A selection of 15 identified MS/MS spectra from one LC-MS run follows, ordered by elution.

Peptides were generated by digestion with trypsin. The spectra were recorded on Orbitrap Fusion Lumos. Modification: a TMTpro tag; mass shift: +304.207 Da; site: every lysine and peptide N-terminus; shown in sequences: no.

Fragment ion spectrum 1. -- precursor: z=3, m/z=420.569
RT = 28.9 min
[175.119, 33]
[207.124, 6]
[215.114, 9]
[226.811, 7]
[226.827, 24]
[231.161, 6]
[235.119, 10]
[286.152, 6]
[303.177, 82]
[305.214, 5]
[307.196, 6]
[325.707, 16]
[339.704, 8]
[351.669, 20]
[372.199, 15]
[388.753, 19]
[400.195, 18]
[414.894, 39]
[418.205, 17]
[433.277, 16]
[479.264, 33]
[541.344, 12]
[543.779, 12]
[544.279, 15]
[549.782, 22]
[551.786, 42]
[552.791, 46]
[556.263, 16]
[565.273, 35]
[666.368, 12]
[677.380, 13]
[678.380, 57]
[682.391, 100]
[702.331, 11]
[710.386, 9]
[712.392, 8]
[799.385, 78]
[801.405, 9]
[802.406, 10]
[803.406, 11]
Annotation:
  175.12 y1+
  207.12 int PH-CO
  215.11 y2-NH3+
  231.16 b1++
  235.12 int PH
  286.15 y3-NH3+
  303.18 y3+
  305.21 tag ion
  339.70 b3-NH3++
  351.67 y6++
  400.20 y7++
  414.89 prec-NH3+++
  418.21 y4+
  479.26 b5++
  541.34 b2-NH3+
  565.27 y5+
  702.33 y6+
  799.39 y7+
Top hit: RPHFDAGR
Assignment confidence: almost certain
Also possible: nothing close
Chemical formula: C49[13C]7H87N17[15N]2O14
Explained intensity: 47%
Cleavages seen: 6 of 7

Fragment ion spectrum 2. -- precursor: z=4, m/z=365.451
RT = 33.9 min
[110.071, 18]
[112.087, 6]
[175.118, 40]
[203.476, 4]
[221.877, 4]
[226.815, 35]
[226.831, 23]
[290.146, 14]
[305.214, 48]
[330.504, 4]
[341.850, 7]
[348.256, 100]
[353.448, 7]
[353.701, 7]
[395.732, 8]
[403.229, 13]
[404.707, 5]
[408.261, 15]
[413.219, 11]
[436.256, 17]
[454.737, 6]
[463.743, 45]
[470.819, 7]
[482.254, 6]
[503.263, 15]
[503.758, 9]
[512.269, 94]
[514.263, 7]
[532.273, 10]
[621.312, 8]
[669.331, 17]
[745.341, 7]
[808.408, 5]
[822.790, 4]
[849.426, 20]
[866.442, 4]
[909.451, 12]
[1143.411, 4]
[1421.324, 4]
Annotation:
  110.07 immonium H
  112.09 immonium R-NH3
  175.12 y1+
  290.15 y2+
  305.21 tag ion
  341.85 y8+++
  395.73 b4++
  403.23 y3+
  404.71 y6-NH3++
  408.26 a1+
  413.22 y6++
  436.26 b1+
  454.74 y7-H2O++
  463.74 y7++
  503.26 y8-H2O++
  503.76 y8-NH3++
  512.27 y8++
  514.26 y4-H2O+
  532.27 y4+
  621.31 int PTRHE
  669.33 y5+
  808.41 y6-NH3+
  909.45 y7-NH3+
Top hit: MPTRHELDR
Assignment confidence: almost certain
Also possible: nothing close
Chemical formula: C55[13C]7H104N18[15N]2O18S
Explained intensity: 64%
Cleavages seen: 8 of 8

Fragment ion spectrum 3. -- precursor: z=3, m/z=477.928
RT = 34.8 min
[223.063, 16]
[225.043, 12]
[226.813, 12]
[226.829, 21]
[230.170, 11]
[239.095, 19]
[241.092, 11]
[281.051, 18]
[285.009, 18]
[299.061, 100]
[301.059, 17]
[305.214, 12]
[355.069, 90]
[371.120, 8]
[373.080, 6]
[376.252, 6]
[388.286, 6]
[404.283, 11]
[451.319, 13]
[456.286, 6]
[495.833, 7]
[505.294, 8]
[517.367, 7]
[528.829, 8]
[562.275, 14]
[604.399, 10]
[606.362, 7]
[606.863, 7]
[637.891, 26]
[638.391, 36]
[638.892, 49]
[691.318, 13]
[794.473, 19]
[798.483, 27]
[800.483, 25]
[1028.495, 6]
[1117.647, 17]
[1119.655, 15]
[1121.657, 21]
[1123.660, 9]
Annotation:
  305.21 tag ion
  404.28 b1+
  517.37 b2+
  562.28 y4+
  604.40 b3+
  691.32 y5+
  1028.50 y8+
Top hit: VISHEQQMR
Assignment confidence: highly likely
Also possible: nothing close
Chemical formula: C54[13C]7H103N17[15N]2O18S
Explained intensity: 10%
Cleavages seen: 5 of 8

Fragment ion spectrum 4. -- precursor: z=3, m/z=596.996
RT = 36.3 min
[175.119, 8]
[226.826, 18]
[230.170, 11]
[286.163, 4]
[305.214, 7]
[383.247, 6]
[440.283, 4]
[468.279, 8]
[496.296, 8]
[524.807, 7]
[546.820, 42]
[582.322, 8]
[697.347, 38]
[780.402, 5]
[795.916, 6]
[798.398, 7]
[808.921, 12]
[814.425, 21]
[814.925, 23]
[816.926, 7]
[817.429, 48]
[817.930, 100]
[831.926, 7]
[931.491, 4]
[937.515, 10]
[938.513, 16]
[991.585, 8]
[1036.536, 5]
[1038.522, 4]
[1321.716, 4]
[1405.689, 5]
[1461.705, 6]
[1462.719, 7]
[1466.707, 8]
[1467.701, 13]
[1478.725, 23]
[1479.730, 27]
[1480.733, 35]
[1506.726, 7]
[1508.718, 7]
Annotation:
  175.12 y1+
  305.21 tag ion
  383.25 y4++
  440.28 a1+
  468.28 b1+
  496.30 y6++
  546.82 y7++
  582.32 b2+
  697.35 b3+
  798.40 b4+
  991.59 y6+
Top hit: YNDTPEKASR
Assignment confidence: almost certain
Also possible: nothing close
Chemical formula: C65[13C]14H127N17[15N]4O25
Explained intensity: 25%
Cleavages seen: 6 of 9

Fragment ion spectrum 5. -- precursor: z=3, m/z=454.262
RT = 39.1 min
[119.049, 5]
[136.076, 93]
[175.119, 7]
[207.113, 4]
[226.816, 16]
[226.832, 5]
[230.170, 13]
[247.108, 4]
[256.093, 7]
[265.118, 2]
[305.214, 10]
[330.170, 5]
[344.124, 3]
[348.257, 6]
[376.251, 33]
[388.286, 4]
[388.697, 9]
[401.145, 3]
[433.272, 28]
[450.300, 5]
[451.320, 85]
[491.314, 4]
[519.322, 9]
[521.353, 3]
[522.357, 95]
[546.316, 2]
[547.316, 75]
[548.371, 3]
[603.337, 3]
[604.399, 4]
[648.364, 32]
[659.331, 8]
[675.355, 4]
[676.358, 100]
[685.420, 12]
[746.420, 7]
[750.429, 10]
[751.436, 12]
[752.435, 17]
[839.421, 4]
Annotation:
  136.08 immonium Y
  305.21 tag ion
  348.26 a1+
  376.25 b1+
  433.27 b2+
  451.32 y1+
  519.32 a3+
  522.36 y2+
  547.32 b3+
  648.36 a4+
  659.33 b4-NH3+
  676.36 b4+
  685.42 y3+
  839.42 b5+
Top hit: AGNEYAK
Assignment confidence: almost certain
Also possible: nothing close
Chemical formula: C48[13C]14H99N11[15N]4O18
Explained intensity: 79%
Cleavages seen: 6 of 6

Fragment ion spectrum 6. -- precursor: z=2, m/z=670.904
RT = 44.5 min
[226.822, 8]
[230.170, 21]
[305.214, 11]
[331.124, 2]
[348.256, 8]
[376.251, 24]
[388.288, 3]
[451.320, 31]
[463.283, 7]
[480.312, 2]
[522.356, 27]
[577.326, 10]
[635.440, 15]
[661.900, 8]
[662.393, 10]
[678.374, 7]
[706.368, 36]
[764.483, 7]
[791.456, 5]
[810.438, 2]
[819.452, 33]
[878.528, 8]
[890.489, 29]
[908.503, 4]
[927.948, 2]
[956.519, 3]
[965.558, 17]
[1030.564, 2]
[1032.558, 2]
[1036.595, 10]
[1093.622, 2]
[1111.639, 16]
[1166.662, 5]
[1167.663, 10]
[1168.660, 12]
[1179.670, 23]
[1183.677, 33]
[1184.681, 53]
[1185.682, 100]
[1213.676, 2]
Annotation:
  305.21 tag ion
  331.12 int SNE
  348.26 a1+
  376.25 b1+
  451.32 y1+
  463.28 b2+
  522.36 y2+
  577.33 b3+
  635.44 y3+
  661.90 prec-H2O++
  662.39 prec-NH3++
  678.37 a4+
  706.37 b4+
  764.48 y4+
  791.46 a5+
  819.45 b5+
  878.53 y5+
  890.49 b6+
  965.56 y6+
Top hit: ASNELAK
Assignment confidence: almost certain
Also possible: nothing close
Chemical formula: C46[13C]14H103N11[15N]4O18
Explained intensity: 48%
Cleavages seen: 6 of 6

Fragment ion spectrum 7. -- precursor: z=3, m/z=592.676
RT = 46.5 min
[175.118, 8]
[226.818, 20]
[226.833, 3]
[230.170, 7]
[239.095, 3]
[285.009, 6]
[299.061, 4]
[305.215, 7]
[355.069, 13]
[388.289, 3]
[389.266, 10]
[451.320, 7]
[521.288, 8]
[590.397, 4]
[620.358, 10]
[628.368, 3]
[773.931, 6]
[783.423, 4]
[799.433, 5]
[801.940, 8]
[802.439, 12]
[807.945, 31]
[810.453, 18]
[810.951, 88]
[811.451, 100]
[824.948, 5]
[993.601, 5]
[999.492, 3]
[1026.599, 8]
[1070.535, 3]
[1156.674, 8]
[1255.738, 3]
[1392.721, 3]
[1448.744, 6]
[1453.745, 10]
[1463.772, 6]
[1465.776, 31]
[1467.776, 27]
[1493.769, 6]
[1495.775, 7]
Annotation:
  175.12 y1+
  305.22 tag ion
  389.27 y4++
  521.29 b2+
  590.40 y2-NH3+
  620.36 b3+
  628.37 y8++
  783.42 b4+
  993.60 y6+
  999.49 b6+
  1070.54 b7+
  1156.67 y7+
  1255.74 y8+
Top hit: SEVYSEAVKR
Assignment confidence: highly likely
Also possible: nothing close
Chemical formula: C66[13C]14H132N16[15N]4O24
Explained intensity: 14%
Cleavages seen: 6 of 9

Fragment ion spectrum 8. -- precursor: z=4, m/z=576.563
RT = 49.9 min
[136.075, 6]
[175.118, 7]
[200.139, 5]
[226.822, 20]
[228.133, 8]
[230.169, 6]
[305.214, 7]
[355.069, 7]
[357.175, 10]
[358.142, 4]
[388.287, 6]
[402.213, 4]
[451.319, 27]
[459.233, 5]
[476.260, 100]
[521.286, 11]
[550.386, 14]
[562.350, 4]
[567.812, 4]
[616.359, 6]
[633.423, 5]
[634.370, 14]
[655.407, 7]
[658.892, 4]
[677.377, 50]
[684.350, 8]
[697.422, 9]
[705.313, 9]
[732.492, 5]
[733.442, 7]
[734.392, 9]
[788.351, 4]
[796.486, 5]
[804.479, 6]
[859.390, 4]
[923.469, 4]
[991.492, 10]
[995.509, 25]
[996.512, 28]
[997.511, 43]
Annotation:
  136.08 immonium Y
  305.21 tag ion
  451.32 y1+
  521.29 b2+
  655.41 y3+
  658.89 y6++
  684.35 b3+
Top hit: ESYSSENDKGFK
Assignment confidence: highly likely
Also possible: nothing close
Chemical formula: C83[13C]21H162N18[15N]6O33
Explained intensity: 14%
Cleavages seen: 5 of 11
Apparently also in the isolation window: LESVAAM(+15.99)SQDEAR, charge 3, m/z 576.29; its peaks: y1+ 175.12, b3+ 634.37, y6+ 705.31, b4+ 733.44, b5+ 804.48

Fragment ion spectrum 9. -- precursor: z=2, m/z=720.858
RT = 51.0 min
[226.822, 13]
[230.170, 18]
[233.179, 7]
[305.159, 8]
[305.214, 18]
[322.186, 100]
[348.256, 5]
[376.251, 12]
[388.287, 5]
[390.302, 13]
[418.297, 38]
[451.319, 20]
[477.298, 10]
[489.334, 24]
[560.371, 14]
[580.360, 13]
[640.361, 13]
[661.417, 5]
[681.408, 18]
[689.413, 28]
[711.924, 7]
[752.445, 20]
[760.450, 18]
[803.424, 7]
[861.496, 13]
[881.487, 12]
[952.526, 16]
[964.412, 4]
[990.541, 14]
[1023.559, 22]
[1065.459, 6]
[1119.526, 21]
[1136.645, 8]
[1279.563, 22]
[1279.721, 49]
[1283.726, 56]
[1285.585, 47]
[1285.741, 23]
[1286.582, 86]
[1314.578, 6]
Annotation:
  305.16 y2-NH3+
  305.21 tag ion
  322.19 y2+
  348.26 a1+
  376.25 b1+
  477.30 b2+
  640.36 b3+
  803.42 b4+
  964.41 y7+
  1065.46 y8+
  1119.53 b7+
Top hit: ATYYSNDFR
Assignment confidence: almost certain
Also possible: nothing close
Chemical formula: C59[13C]7H94N14[15N]2O20
Explained intensity: 24%
Cleavages seen: 5 of 8
Apparently also in the isolation window: LAAEATEK, charge 2, m/z 720.93; its peaks: y1+ 451.32, b2+ 489.33, b3+ 560.37, y2+ 580.36, y3+ 681.41, b4+ 689.41, y4+ 752.45, b5+ 760.45, b6+ 861.50, y5+ 881.49, y6+ 952.53, b7+ 990.54, y7+ 1023.56

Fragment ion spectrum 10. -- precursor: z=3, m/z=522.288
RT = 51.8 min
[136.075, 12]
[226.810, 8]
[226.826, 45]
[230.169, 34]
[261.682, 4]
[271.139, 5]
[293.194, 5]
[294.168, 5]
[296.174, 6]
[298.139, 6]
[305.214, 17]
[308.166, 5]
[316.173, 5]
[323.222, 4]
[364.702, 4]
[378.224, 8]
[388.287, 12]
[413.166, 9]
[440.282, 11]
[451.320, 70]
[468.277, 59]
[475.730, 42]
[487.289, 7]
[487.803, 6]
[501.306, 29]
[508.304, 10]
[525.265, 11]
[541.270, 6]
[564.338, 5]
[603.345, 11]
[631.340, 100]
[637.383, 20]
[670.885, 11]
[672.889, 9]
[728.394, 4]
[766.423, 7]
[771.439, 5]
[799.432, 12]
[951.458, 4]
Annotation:
  136.08 immonium Y
  261.68 y2++
  298.14 int PAE
  305.21 tag ion
  413.17 int PAED
  440.28 a1+
  451.32 y1+
  468.28 b1+
  603.35 a2+
  631.34 b2+
  637.38 y3+
  728.39 b3+
  766.42 y4+
  771.44 a4+
  799.43 b4+
Top hit: YYPAEDAK
Assignment confidence: almost certain
Also possible: nothing close
Chemical formula: C60[13C]14H111N11[15N]4O21
Explained intensity: 55%
Cleavages seen: 7 of 7

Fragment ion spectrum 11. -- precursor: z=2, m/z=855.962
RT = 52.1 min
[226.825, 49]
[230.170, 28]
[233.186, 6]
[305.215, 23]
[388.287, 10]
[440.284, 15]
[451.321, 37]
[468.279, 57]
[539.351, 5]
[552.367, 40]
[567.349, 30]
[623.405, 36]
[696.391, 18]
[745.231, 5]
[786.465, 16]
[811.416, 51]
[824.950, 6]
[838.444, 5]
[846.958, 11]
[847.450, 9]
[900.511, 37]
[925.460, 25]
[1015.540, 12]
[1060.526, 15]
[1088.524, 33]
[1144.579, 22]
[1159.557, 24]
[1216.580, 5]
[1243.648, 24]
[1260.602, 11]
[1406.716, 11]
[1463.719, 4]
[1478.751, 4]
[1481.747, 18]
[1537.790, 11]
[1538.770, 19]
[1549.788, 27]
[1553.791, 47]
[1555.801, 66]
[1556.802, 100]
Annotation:
  305.22 tag ion
  440.28 a1+
  451.32 y1+
  468.28 b1+
  539.35 a2+
  552.37 y2+
  567.35 b2+
  623.41 y3+
  696.39 b3+
  786.47 y4+
  811.42 b4+
  846.96 prec-H2O++
  847.45 prec-NH3++
  900.51 y5+
  925.46 b5+
  1015.54 y6+
  1060.53 a6+
  1088.52 b6+
  1144.58 y7+
  1159.56 b7+
  1243.65 y8+
  1260.60 b8+
Top hit: YVEDNYATK
Assignment confidence: almost certain
Also possible: nothing close
Chemical formula: C65[13C]14H121N13[15N]4O24
Explained intensity: 57%
Cleavages seen: 8 of 8

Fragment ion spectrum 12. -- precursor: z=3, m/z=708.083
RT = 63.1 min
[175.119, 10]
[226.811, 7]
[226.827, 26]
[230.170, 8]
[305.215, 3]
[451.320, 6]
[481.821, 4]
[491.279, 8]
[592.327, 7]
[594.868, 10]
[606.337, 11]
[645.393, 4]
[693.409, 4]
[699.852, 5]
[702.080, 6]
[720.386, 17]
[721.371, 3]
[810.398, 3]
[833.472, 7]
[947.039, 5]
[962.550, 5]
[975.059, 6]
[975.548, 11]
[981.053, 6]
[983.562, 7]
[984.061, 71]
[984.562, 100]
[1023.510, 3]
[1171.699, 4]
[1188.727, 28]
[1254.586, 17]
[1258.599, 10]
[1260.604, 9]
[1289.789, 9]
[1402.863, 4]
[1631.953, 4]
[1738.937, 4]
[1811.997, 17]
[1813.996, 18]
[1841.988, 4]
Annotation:
  175.12 y1+
  305.22 tag ion
  481.82 y5++
  491.28 b2+
  592.33 b3+
  594.87 y7++
  645.39 y8++
  702.08 prec-H2O+++
  720.39 b4+
  833.47 b5+
  1171.70 y7-NH3+
  1188.73 y7+
  1289.79 y8+
  1402.86 y9+
  1631.95 y11+
Top hit: GETQLTPEEKLLR
Assignment confidence: almost certain
Also possible: nothing close
Chemical formula: C81[13C]14H162N20[15N]4O29
Explained intensity: 26%
Cleavages seen: 7 of 12

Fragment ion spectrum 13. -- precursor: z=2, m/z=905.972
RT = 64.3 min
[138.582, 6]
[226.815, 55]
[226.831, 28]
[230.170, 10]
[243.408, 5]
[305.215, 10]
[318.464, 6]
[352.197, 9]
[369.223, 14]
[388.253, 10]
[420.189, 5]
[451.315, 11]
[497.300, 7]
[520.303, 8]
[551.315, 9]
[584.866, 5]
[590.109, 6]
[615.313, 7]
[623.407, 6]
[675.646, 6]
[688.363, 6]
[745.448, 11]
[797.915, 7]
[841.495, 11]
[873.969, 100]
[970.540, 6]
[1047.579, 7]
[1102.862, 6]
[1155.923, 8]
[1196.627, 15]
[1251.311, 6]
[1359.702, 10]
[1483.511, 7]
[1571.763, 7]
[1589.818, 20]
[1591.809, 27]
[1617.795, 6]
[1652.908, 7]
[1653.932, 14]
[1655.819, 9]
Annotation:
  305.22 tag ion
  352.20 y3-NH3+
  369.22 y3+
  551.32 b2-CH4SO+
  615.31 b2+
  841.50 y7+
  873.97 prec-CH4SO++
  970.54 y8+
  1196.63 y10+
  1359.70 y11+
Top hit: M(+15.99)YPEEPVYLPPR
Assignment confidence: highly likely
Also possible: nothing close
Chemical formula: C78[13C]7H128N16[15N]2O23S
Explained intensity: 37%
Cleavages seen: 5 of 11

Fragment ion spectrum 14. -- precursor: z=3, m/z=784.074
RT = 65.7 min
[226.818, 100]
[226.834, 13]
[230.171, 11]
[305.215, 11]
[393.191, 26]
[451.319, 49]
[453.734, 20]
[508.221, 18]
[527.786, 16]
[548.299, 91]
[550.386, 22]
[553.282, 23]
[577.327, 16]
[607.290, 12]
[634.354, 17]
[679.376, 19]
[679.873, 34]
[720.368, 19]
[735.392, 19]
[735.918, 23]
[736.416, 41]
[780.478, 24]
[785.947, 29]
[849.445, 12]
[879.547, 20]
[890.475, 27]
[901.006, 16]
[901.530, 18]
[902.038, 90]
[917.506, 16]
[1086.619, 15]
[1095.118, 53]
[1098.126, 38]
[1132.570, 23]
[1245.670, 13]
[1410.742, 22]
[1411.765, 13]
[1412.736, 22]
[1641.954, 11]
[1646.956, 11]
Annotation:
  305.22 tag ion
  393.19 y3+
  508.22 y4+
  577.33 b4+
  607.29 y5+
  634.35 b5+
  720.37 y6+
  735.39 b6+
  849.45 b7+
  890.48 y8+
  1132.57 y10+
  1245.67 y11+
Top hit: GGGTGTNGQALNQGIIVDMSR
Assignment confidence: almost certain
Also possible: nothing close
Chemical formula: C90[13C]7H165N29[15N]2O34S
Explained intensity: 20%
Cleavages seen: 11 of 20

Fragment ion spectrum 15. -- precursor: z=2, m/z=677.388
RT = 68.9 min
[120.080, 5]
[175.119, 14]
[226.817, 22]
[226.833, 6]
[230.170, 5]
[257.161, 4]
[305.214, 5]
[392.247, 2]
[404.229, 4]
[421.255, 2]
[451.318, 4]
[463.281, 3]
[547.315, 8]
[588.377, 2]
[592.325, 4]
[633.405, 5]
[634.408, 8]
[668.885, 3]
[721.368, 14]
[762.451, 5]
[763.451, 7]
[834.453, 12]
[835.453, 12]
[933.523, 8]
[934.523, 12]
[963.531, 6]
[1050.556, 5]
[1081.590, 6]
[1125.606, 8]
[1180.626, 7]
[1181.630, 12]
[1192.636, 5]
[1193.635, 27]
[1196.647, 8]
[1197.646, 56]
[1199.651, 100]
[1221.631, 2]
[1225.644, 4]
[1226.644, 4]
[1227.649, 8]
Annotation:
  120.08 immonium F
  175.12 y1+
  257.16 y2-NH3+
  305.21 tag ion
  392.25 b1+
  404.23 y3-NH3+
  421.26 y3+
  463.28 b2+
  592.33 b3+
  633.41 y5+
  721.37 b4+
  762.45 y6+
  834.45 b5+
  835.45 b5+ isotope
  933.52 b6+
Top hit: SAEELVFVR
Assignment confidence: almost certain
Also possible: nothing close
Chemical formula: C55[13C]7H101N13[15N]2O18
Explained intensity: 23%
Cleavages seen: 7 of 8